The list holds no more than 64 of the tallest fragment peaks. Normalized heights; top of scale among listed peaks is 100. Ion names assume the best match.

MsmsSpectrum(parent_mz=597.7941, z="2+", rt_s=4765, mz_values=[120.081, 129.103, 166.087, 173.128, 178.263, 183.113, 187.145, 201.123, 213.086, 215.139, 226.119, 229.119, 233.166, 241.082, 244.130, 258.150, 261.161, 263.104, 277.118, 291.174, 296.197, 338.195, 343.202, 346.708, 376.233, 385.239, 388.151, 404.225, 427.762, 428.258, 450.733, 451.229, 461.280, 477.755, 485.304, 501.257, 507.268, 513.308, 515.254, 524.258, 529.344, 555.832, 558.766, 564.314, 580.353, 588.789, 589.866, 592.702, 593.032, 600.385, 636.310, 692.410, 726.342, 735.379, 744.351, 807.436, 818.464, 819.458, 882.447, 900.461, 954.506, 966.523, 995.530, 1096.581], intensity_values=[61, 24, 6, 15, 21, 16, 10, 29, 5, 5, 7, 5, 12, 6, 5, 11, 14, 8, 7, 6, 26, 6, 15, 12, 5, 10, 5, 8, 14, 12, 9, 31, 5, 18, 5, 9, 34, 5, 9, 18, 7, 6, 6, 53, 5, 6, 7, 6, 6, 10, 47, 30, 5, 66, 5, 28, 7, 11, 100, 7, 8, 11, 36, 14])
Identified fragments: 120.081 immonium F, 166.087 y1+, 213.086 a2+, 241.082 b2+, 244.130 internal DK, 263.104 internal FD, 277.118 y2-H2O+, 338.195 y5-NH3++, 346.708 y5++, 388.151 b3+, 404.225 y6++, 450.733 b7++, 451.229 y3+, 477.755 y7++, 515.254 b8++, 564.314 y4+, 588.789 precursor-H2O++, 692.410 y5+, 726.342 b6-H2O+, 744.351 b6+, 807.436 y6+, 882.447 b7-H2O+, 900.461 b7+, 954.506 y7+
Best match: (pyro)-QEFDKLREF
Reliability: confident
Modifications: cyclisation to pyroglutamate on the N-terminus
Molecular formula: C55H79N13O17
Calculated mass: 1193.5717 Da
Precursor error: +1.6 ppm
Share of listed intensity explained: 43%
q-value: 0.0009
Source protein: E3 ubiquitin-protein ligase TRIM35 (TRIM35, Q9UPQ4)
Residues: 189-197
Taxon: Homo sapiens
Neutral mass: 1193.574 Da
Order not fixed by the main ion series: Q1-E2

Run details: Sample species: Homo sapiens. The sample: clinical group: acute myeloid leukemia; extract: HLA-bound peptides (immunoprecipitation). The spectra come from peptides that were not subjected to protease digestion. The peptide ions were fragmented by HCD.